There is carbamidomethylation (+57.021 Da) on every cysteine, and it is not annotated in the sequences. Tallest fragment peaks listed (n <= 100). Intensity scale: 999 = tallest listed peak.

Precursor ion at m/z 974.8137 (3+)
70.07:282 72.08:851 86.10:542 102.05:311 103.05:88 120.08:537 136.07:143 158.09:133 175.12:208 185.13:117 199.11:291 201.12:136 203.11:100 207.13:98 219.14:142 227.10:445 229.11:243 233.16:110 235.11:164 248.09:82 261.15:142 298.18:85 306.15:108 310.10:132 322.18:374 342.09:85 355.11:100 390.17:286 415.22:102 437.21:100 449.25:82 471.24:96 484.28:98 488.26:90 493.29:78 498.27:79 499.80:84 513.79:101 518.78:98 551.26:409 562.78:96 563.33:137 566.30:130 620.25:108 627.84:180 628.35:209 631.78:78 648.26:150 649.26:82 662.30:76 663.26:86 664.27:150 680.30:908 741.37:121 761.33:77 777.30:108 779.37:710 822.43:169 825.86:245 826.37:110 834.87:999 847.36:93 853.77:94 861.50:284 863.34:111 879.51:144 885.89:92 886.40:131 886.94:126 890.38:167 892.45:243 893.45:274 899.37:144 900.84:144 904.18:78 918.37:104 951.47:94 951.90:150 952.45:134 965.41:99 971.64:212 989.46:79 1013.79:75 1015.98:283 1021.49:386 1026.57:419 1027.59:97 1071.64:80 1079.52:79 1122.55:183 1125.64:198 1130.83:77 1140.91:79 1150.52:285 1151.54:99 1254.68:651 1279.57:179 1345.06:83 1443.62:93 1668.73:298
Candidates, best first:
#1 LFPHALSLFVEPEYEEEIVENDFR 99%
Molecular formula: C136H196N30O42 | Calculated monoisotopic mass: 2921.4123 Da | Mass error: +2.4 ppm | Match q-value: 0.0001 | Source protein: Phenylacetate-CoA oxygenase subunit PaaI (paaC, I3RB87) | Location: 174-197 | Measured neutral mass: 2921.419 Da
Fragment matches: 70.07: immonium P | 72.08: immonium V | 86.10: immonium L/I | 102.05: immonium E | 120.08: immonium F | 136.07: immonium Y | 158.09: y1-NH3 | 175.12: y1 | 185.13: internal-AL | 199.11: internal-EP-CO | 201.12: internal-LS | 227.10: internal-EP | 233.16: a2 | 306.15: internal-PHA | 322.18: y2 | 437.21: y3 | 513.79: b9(2+) | 551.26: y4 | 563.33: b10(2+) | 566.30: b5 | 627.84: b11(2+) | 631.78: y10-NH3(2+) | 662.30: y5-H2O | 663.26: y5-NH3 | 680.30: y5 | 779.37: y6 | 822.43: b14(2+) | 825.86: y13-H2O(2+) | 826.37: y13-NH3(2+) | 834.87: y13(2+) | 861.50: b8-H2O | 879.51: b8 | 886.94: b15(2+) | 890.38: y14-H2O(2+) | 892.45: y7 | 893.45: y7+i | 899.37: y14(2+) | 951.47: b16(2+) | 1015.98: b17(2+) | 1021.49: y8 | 1026.57: b9 | 1125.64: b10 | 1150.52: y9 | 1254.68: b11 | 1279.57: y10 | 1668.73: y13

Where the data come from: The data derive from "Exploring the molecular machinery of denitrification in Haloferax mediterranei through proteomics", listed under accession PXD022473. Sampled organism(s): Haloferax mediterranei ATCC 33500. Experimental condition: strain: R-4 (ATCC 33500); material: membrane fraction (detergent micelles); genotype: wild type; treatment: anaerobic with 50 mM nitrate (denitrifying); time: 6 days anaerobic incubation; medium: 20% salt water with 0.5% yeast extract; extract: Triton X-100 solubilised membrane proteins; method: reversed-phase peptide LC, positive ESI QTOF, Auto MS/MS. For digestion, trypsin was used. Which fragmentation method? CID.